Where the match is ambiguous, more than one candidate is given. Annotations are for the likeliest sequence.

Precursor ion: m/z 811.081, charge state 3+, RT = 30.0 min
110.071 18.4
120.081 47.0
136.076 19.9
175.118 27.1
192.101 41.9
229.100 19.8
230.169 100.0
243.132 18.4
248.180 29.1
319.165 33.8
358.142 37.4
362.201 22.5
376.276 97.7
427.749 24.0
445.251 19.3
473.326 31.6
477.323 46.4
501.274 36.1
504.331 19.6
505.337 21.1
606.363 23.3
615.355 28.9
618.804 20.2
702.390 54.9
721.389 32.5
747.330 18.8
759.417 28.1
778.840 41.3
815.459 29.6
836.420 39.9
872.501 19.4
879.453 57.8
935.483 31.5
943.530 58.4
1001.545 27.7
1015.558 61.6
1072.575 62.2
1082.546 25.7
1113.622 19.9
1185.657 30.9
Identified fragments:
mz,ion
376.276,y(1) +K(tmt)
477.323,y(2) +T
606.363,y(3) +E
721.389,y(4) +D
836.420,y(5) +D
935.483,y(6) +V
1082.546,y(7) +F
505.337,b(2) +K(tmt)F
879.453,b(5) +MQD
618.804,b(8)(2+) +PME
358.142,PME internal
120.081,imm F
230.169,intact tag
Best match: K(tmt)FMQDPMEIFVDDETK(tmt) [90%] or (tmt)-KFMQDPMEIFVDDETK(tmt) [5%]
The site of the modification is ambiguous.
Molecular formula: C103[13C]8H173N21[15N]2O33S2 | Calculated mass: 2430.2217 Da | Matched intensity: 41% | Bond coverage: 10 of 15 | From protein: Spliceosome RNA helicase DDX39B (DDX39B, Q5ZHZ0) | Position in protein: 241-256 | Organism: Gallus gallus | Measured neutral mass: 2430.221 Da | Residues whose order the peaks leave open: K1-F2, M3-D5, P6-E8

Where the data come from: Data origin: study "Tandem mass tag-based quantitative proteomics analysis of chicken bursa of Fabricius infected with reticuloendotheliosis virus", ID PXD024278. Source organism: Gallus gallus. Peptides were produced with trypsin as the protease. Setup: Q Exactive Plus, HCD.